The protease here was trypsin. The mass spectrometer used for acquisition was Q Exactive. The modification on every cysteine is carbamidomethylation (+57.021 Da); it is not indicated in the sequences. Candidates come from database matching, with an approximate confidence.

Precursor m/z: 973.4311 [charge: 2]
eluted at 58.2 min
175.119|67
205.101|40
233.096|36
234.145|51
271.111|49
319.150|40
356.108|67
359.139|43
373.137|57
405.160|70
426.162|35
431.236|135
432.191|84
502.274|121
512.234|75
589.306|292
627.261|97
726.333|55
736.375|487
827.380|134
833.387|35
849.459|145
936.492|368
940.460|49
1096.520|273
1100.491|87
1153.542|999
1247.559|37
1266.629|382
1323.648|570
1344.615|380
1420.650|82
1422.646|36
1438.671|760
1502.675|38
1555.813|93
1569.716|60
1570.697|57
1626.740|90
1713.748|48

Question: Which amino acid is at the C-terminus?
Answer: It is lysine (K).

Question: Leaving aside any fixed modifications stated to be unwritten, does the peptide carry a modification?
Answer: No reportable modification.

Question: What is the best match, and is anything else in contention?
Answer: QDEAGTPFCITVDYDSK (prob. 0.99)

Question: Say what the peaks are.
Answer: 234.15 -> y2; 356.11 -> b3-NH3; 373.14 -> b3; 426.16 -> b4-H2O; 512.23 -> y4; 627.26 -> y5; 726.33 -> y6; 827.38 -> y7; 940.46 -> y8; 1100.49 -> y9; 1247.56 -> y10; 1344.62 -> y11; 1502.68 -> y13

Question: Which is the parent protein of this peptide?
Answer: Glycine--tRNA ligase (glyQS, A0A0B7GZ58, Treponema phagedenis), residues 399 to 415 (shared; other genes: 1).

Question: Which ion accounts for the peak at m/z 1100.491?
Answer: The m/z 1100.491 peak is y9, meaning the last 9 residues (CITVDYDSK), charge 1+.

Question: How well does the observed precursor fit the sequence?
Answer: m/z (calc) = 973.4278; error = +3.4 ppm.